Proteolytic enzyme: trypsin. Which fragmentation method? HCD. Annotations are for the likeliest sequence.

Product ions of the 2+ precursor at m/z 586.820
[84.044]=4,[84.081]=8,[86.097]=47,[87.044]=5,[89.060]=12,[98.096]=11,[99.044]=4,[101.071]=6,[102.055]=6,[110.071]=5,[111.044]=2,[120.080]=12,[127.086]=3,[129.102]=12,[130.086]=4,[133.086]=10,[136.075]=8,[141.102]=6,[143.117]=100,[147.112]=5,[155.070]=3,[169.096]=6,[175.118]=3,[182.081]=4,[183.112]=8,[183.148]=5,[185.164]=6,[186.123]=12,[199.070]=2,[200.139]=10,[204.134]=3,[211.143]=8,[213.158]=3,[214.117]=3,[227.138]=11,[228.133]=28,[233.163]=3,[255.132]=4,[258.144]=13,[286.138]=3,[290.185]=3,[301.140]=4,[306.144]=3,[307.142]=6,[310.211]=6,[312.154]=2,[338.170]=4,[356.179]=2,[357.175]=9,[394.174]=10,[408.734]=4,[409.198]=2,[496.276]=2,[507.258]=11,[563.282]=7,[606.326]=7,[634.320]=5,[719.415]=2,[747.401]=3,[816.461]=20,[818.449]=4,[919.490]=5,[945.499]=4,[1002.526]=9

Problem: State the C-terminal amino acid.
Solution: Lysine, symbol K.

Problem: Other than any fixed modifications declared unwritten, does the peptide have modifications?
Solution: Yes, list carbamidomethylation on the N-terminus and carbamidomethylation on C9.

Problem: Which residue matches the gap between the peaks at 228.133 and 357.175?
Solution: The two peaks differ by 129.042; this matches glutamate (E), residue mass 129.043.

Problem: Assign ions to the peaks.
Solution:
147.112  y1 +K
307.142  y2 +C(+57.02)
394.174  y3 +S
507.258  y4 +L
606.326  y5 +V
719.415  y6 +L
816.461  y7 +P
408.734  y7 2+
945.499  y8 +E
1002.526  y9 +G
228.133  b2 +(+57.02)-IG
357.175  b3 +E
129.102  y1-H2O
130.086  y1-NH3
143.117  a1
200.139  a2
183.148  internal PL-CO
185.164  internal LV-CO
211.143  internal PL
213.158  internal LV
310.211  internal PLV
84.044  immonium E-H2O
84.081  immonium K-NH3
86.097  immonium L/I
102.055  immonium E

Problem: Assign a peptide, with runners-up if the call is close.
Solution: (+57.02)-IGEPLVLSC(+57.02)K
Reliability: 85%
Next best: none in contention

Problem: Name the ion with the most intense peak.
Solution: The ion a1 accounts for m/z 143.117: the first residue (I), charge 1+, minus CO.